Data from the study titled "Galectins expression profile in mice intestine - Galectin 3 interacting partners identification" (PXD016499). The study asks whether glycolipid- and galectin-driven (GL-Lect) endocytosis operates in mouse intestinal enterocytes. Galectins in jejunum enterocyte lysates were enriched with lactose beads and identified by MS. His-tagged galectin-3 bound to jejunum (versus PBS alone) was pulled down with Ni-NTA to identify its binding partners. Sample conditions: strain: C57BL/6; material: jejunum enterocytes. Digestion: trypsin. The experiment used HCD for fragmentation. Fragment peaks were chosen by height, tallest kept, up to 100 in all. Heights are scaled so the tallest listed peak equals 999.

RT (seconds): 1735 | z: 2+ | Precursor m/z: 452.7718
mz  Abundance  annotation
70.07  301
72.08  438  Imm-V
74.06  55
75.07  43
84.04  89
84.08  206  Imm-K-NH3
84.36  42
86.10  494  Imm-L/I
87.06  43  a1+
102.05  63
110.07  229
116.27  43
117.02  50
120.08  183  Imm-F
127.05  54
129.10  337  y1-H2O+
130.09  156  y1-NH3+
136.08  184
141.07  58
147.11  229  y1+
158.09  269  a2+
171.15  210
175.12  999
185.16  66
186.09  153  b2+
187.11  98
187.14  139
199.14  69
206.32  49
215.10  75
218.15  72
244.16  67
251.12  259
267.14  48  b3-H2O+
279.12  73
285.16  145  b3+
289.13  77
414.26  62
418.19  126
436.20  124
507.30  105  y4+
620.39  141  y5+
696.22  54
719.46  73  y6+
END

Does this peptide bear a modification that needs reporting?
None to report.

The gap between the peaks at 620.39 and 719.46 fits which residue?
Difference 99.07, in line with valine (V) (residue mass 99.07).

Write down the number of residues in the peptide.
It has 8 residues.

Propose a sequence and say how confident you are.
NAVLGFRK (prob. 0.95)

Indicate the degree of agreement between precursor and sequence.
Expected m/z 452.7718; deviation 0.0 ppm.